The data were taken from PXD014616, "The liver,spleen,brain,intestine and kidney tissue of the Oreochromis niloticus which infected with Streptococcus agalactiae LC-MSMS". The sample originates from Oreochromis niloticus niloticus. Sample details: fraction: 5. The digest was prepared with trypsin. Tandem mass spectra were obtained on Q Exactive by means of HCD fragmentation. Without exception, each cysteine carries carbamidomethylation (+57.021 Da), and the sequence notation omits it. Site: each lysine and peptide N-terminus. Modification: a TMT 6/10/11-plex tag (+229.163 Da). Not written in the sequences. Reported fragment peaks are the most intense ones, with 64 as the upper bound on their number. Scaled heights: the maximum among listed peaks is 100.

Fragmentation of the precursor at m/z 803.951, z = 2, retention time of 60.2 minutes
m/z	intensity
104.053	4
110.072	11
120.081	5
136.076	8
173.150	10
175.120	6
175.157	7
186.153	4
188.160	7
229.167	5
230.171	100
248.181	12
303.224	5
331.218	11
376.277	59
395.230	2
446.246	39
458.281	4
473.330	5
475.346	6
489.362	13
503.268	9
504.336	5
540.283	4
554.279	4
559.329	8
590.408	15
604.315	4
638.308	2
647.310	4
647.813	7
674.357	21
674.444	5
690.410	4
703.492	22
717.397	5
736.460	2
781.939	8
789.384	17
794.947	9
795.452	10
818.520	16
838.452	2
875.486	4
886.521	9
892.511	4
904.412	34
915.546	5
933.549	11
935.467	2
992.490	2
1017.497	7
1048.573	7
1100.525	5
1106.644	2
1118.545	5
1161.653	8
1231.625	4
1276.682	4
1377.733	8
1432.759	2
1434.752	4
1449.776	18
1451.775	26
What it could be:
- TDLDDDITLK: very strong, 99%
Mods: only the fixed ones
Monoisotopic mass: 1605.8867 Da
Cleavages seen: 9 of 9
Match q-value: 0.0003
Protein match: Parafibromin (CDC73, A0A669DMW5)
Species: Oreochromis niloticus
Measured neutral mass: 1605.887 Da
Stretches of unproven order: none
Peak identities: tag ion 230.171, y1 376.277, b2 446.246, b6 904.412, y4 703.492, b4 674.357, b5 789.384, y5 818.520, y3 590.408, y2 489.362, b1 331.218, y6 933.549, p-H2O(2+) isotope 795.452, p-H2O(2+) 794.947, b3 559.329, y8 1161.653, b7 1017.497, y7 1048.573, b8 1118.545, a1 303.224, b8-H2O 1100.525, y9 1276.682, b9 1231.625